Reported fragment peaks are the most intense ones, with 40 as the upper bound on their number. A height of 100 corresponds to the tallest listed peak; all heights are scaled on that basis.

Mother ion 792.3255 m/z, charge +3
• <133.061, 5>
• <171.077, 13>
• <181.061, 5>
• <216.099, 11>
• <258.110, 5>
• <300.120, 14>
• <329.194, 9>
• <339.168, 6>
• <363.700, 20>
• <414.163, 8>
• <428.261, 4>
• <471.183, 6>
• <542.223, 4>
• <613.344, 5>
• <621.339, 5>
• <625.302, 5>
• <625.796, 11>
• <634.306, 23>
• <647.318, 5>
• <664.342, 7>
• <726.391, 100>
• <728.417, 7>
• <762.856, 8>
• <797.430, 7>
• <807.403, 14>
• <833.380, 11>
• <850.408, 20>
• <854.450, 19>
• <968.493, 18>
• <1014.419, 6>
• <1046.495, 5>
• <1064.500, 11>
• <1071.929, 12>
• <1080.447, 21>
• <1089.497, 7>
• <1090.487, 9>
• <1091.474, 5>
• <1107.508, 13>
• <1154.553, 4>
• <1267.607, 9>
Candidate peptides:
1. SQGGYNDRYSSGGSYRDNYDN, probability 0.60
2. something unlisted, probability 0.40
Precursor neutral mass: 2373.955 Da
What each peak is:
y1 133.061
b2 216.099
y7-18(2+) 471.183
y17-18(2+) 1014.419
y19-17(2+) 1071.929
y19(2+) 1080.447

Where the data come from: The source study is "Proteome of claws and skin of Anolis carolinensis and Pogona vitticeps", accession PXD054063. Species in the dataset: Anolis carolinensis and Pogona vitticeps. Tissue lysed in urea/thiourea/CHAPSO/DTT at 70 °C, homogenized, reduced, alkylated, SP3 bead cleanup, trypsin/LysC digestion, SPE; nano-LC Ultimate 3000 with Orbitrap Exploris 480 and FAIMS. Recorded for this sample: material: back skin. Enzyme: trypsin. The instrument in this experiment was Orbitrap Exploris 480; ions were fragmented by HCD.